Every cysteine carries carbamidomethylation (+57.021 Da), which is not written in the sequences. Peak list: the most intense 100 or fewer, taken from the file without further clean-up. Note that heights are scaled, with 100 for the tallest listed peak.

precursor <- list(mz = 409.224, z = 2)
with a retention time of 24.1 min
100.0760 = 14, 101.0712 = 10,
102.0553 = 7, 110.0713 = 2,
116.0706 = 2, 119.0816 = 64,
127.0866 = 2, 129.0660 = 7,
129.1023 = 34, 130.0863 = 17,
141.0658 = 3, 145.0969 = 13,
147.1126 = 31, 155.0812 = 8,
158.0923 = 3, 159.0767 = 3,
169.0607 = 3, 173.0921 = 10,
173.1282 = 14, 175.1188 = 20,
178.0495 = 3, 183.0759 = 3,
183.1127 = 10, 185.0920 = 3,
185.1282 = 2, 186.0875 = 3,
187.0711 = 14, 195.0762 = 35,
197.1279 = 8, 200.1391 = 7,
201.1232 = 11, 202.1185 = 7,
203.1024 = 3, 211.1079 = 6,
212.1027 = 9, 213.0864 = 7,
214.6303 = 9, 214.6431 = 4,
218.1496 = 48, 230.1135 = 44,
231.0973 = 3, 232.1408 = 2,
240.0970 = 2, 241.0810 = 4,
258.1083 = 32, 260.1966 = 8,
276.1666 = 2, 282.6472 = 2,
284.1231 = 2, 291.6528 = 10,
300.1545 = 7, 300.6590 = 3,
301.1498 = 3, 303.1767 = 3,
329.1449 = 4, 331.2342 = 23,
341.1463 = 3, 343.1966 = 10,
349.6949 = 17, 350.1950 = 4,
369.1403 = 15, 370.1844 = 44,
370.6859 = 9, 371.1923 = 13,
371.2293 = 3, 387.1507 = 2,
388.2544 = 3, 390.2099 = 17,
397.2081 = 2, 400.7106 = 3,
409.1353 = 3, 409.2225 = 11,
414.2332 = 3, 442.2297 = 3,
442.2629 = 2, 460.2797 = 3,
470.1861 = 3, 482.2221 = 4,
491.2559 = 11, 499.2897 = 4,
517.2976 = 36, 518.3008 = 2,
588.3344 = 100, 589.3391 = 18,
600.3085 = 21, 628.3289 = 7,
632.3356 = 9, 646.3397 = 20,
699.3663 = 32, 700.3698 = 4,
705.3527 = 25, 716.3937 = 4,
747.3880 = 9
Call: TQAGEIAK
Estimated probability: 99%
PTMs: none
Chemical formula: C34H60N10O13
Monoisotopic mass: 816.4341 Da
Share of listed intensity explained: 54%
Cleavages seen: 7 of 7
Order not fixed by the main ion series: none
Marked peaks: [(147.11, "y1"), (218.15, "y2"), (331.23, "y3"), (460.28, "y4"), (517.30, "y5"), (588.33, "y6"), (716.39, "y7"), (230.11, "b2"), (301.15, "b3"), (129.10, "y1-H2O"), (130.09, "y1-NH3"), (200.14, "y2-H2O"), (201.12, "y2-NH3"), (442.26, "y4-H2O"), (499.29, "y5-H2O"), (699.37, "y7-NH3"), (349.69, "y7-H2O++"), (212.10, "b2-H2O"), (213.09, "b2-NH3"), (284.12, "b3-NH3"), (341.15, "b4-NH3"), (470.19, "b5-NH3"), (202.12, "a2"), (400.71, "precursor-NH3++"), (409.22, "precursor++"), (129.07, "int AG"), (159.08, "int GE-CO"), (169.06, "int GE-H2O"), (185.13, "int IA"), (187.07, "int GE"), (240.10, "int AGE-H2O"), (258.11, "int AGE"), (300.15, "int GEI"), (371.19, "int AGEI"), (101.07, "imm Q"), (102.06, "imm E"), (350.20, "y7-H2O++ M+1"), (518.30, "y5 M+1"), (589.34, "y6 M+1"), (700.37, "y7-NH3 M+1")]

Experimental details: Digestion was done with trypsin. Spectra from Q Exactive HF.